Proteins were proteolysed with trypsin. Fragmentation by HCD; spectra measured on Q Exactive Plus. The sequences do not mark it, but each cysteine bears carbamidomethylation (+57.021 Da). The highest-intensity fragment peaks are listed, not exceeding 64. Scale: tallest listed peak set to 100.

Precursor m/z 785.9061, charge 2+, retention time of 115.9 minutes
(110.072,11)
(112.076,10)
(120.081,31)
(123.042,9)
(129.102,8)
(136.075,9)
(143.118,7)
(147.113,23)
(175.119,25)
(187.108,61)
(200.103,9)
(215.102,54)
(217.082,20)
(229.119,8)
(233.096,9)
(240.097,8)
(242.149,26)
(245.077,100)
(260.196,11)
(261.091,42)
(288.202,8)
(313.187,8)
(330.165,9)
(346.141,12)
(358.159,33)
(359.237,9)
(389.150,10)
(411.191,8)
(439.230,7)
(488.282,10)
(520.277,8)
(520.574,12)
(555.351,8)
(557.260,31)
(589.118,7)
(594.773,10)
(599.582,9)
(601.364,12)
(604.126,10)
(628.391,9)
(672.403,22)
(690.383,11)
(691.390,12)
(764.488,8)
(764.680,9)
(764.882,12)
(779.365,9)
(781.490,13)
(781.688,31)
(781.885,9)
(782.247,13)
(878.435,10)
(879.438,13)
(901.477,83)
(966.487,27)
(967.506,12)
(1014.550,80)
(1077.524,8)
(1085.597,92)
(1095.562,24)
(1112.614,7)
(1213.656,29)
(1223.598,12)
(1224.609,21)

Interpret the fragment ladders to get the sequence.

Precursor m/z 785.9061, charge 2+, neutral mass 1569.798 Da.

y series, C-terminal residue first, counted from water plus a proton (19.018):
y1 175.119: +156.101 = R
y2 288.202: +113.083 = L/I
y3 359.237: +71.035 = A
y4 488.282: +129.045 = E
y5 601.364: +113.082 = L/I
y6 672.403: +71.039 = A
y8 901.477: +229.074 = a mass that would fit D + N
y9 1014.550: +113.073 = L/I
y10 1085.597: +71.047 = A
y11 1213.656: +128.059 = Q
Intact peptide (MH+) less the final y ion: 357.15 = an unassigned stretch

Start at 1.007 (a proton) and follow the b series from the N-terminus:
b2 245.077: +244.070 = a mass that would fit D + E, or M(+15.99) + P
b3 358.159: +113.082 = L/I
b5 557.260: +199.101 = a mass that would fit A + Q

Reading, N- to C-terminus: <244.070>LQAL<229.074>ALEALR (unresolved stretches are given as masses). Leu and Ile weigh the same, so both are written L.

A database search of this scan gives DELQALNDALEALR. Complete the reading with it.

244.070 = DE (calculated 244.070)
229.074 = ND (calculated 229.070)
The whole peptide comes to 1569.800 Da, against 1569.798 measured.

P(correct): 99%
Ions assigned: y1 175.119; internal QA 200.103; a2 217.082; internal LQ 242.149; b2 245.077; y2 288.202; internal LQA 313.187; a3 330.165; b3 358.159; y3 359.237; y4 488.282; b5 557.260; y5 601.364; y6 672.403; y8 901.477; y9 1014.550; y10 1085.597; y11 1213.656